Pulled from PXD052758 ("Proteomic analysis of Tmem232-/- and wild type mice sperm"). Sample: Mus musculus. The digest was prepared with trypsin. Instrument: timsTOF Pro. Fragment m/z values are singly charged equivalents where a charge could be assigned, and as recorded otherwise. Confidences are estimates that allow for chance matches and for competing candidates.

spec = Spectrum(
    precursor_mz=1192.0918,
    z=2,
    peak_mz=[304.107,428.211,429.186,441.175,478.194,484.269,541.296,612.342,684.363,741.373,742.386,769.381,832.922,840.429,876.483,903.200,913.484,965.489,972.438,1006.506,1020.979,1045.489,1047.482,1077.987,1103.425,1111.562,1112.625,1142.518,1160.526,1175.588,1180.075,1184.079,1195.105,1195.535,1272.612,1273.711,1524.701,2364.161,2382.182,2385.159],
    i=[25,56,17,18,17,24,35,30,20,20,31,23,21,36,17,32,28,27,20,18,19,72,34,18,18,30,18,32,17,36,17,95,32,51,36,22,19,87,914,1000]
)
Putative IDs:
1) VQEAIAEVAAELNPDGSAQQQSK (0.90)
Elemental formula: C99H163N29O39 | Monoisotopic mass: 2382.1663 Da | Precursor error: +1.2 ppm | Intensity explained: 9% | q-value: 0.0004 | Source protein: Glycerol-3-phosphate acyltransferase 1, mitochondrial (Gpam, Q61586) | Residues: 139-161 | Order not shown by the fragments: V1-A4, A6-E7, V8-E11, L12-N13, P14-K23
Annotation: y10+ at 1045.489 | y12+ at 1272.612 | b4+ at 428.211 | b5+ at 541.296 | b7+ at 741.373 | b11+ at 1111.562 | b10-NH3+ at 965.489